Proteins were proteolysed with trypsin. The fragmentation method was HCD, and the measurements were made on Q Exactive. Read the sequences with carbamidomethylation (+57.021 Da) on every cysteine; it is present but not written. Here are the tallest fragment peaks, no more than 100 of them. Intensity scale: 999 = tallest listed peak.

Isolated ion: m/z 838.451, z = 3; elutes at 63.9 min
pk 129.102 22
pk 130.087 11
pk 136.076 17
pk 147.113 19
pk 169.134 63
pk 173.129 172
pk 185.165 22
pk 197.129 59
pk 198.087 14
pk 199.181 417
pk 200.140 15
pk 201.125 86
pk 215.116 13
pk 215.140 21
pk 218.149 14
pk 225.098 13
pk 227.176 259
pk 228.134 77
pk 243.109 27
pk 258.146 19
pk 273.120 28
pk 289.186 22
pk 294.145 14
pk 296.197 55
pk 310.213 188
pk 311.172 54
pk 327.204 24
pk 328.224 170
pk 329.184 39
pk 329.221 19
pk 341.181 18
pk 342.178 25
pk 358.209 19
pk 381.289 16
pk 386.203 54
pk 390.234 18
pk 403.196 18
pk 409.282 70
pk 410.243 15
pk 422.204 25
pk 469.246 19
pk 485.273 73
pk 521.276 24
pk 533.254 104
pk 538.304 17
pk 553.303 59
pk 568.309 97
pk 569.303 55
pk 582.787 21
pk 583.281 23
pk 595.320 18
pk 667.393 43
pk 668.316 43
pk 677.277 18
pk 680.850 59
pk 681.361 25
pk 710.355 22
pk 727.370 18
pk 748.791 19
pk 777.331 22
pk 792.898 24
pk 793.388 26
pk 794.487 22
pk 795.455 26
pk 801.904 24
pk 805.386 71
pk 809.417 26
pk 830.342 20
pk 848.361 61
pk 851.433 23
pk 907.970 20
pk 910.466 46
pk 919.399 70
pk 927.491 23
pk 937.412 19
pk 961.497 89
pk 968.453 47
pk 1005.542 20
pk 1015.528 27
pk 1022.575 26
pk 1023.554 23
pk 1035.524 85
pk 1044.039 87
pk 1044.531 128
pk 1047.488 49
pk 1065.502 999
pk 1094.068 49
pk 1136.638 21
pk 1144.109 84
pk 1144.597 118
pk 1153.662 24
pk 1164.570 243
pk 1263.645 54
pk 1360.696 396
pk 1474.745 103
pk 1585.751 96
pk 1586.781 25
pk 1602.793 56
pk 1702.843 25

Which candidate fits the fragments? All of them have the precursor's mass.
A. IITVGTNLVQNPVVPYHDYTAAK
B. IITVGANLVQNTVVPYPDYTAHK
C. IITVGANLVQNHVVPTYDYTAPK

Option A: IITVGTNLVQNPVVPYHDYTAAK. The matched b and y ions number 27 for A, 6 for B and 6 for C.

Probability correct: 99%
Peak labels: y1+ at 147.113, y2+ at 218.149, y3+ at 289.186, y4+ at 390.234, y5+ at 553.303, y6+ at 668.316, y7+ at 805.386, y7++ at 403.196, y8+ at 968.453, y9+ at 1065.502, y9++ at 533.254, y10+ at 1164.570, y10++ at 582.787, y11+ at 1263.645, y12+ at 1360.696, y12++ at 680.850, y13+ at 1474.745, y14+ at 1602.793, y14++ at 801.904, y15++ at 851.433, y16++ at 907.970, y18++ at 1015.528, y19++ at 1044.039, y21++ at 1144.109, b2+ at 227.176, b3+ at 328.224, b11+ at 1153.662, y1-H2O+ at 129.102, y1-NH3+ at 130.087, y2-H2O+ at 200.140, y2-NH3+ at 201.125, y9-H2O+ at 1047.488, y14-NH3+ at 1585.751, y14-H2O++ at 792.898, y14-NH3++ at 793.388, y19-NH3++ at 1035.524, b3-H2O+ at 310.213, b4-H2O+ at 409.282, b8-H2O+ at 794.487, b8-NH3+ at 795.455, b10-NH3+ at 1022.575, b11-NH3+ at 1136.638, a2+ at 199.181, internal-PV-CO at 169.134, internal-PV at 197.129, internal-QN-CO at 215.116, internal-IT at 215.140, internal-NL at 228.134, internal-QN at 243.109, internal-TVG at 258.146, internal-GTN at 273.120, internal-PVV at 296.197, internal-NPV at 311.172, internal-NLV at 327.204, internal-TNL at 329.184, internal-VQN at 342.178, internal-GTNL at 386.203, internal-NPVV at 410.243, imm Y at 136.076, y19++ isotope at 1044.531